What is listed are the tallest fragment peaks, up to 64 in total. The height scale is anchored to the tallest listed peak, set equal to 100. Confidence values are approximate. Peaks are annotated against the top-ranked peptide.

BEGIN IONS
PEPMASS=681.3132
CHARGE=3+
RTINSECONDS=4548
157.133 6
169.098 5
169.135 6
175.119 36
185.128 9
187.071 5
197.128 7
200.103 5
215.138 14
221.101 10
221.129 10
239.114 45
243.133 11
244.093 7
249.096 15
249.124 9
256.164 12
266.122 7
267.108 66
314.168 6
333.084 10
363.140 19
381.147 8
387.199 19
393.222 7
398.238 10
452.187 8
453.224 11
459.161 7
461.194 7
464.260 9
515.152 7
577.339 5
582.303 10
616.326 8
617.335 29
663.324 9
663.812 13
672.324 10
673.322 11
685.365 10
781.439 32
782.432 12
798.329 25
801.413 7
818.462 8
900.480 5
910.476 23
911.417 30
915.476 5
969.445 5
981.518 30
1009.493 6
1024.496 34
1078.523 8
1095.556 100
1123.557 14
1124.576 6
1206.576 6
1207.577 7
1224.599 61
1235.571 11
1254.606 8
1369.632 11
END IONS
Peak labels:
ion	m/z
y1 +R	175.119
y3 +PD	387.199
y6 +C(cam)NH	798.329
y7 +I	911.417
y8 +L	1024.496
y9 +V	1123.557
y10 +M	1254.606
y11 +D	1369.632
b3 +AAL	256.164
Sequence: AALEAGC(cam)DMVLIC(cam)NHPDR
Probability correct: 0.99
Lower-ranked matches: -
Chemical formula: C83H136N26O28S3; Error: -0.1 ppm; Bonds covered: 9 of 17; Species: Cupriavidus metallidurans; Neutral mass: 2040.918 Da; Residues whose order the peaks leave open: A1-L3, E4-C7, C13-H15, P16-D17

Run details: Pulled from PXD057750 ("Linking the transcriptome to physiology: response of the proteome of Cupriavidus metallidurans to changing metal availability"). The sample was prepared from Cupriavidus metallidurans CH34. Experimental condition: medium: Tris-buffered mineral salt medium with sodium gluconate. Proteolysis: trypsin. Instrument and fragmentation method: Orbitrap Exploris 480, HCD.